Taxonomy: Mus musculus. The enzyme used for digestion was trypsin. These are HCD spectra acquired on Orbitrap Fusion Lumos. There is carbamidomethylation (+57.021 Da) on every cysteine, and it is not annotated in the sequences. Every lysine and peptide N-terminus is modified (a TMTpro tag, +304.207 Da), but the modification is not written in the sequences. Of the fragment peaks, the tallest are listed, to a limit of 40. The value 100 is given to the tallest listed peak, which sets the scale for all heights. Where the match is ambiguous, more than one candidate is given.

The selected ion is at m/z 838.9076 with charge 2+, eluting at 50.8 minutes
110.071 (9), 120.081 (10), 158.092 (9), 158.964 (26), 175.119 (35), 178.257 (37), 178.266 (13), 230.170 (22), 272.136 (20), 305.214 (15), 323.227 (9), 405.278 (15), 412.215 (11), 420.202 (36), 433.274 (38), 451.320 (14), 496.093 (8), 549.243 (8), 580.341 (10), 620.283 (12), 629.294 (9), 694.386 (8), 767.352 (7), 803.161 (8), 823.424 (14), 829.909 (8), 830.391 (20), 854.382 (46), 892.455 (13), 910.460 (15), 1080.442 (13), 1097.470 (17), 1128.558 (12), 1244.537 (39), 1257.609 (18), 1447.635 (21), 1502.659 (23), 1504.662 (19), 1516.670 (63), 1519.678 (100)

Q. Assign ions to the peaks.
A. {"imm(F)": 120.08, "y1-NH3": 158.09, "y1": 175.12, "y2-NH3": 272.14, "intact tag": 305.21, "a1": 405.28, "y3": 420.20, "b1": 433.27, "y4": 549.24, "b2": 580.34, "y5": 620.28, "b3": 694.39, "y6": 767.35, "b4": 823.42, "precursor-NH3++": 830.39, "y7": 854.38, "b5-H2O": 892.46, "b5": 910.46, "y9-NH3": 1080.44, "y9": 1097.47, "b7": 1128.56, "y10": 1244.54, "b8": 1257.61}

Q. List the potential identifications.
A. QFNESFAEMNR
Assignment confidence: near certain, 99%
Not ruled out: -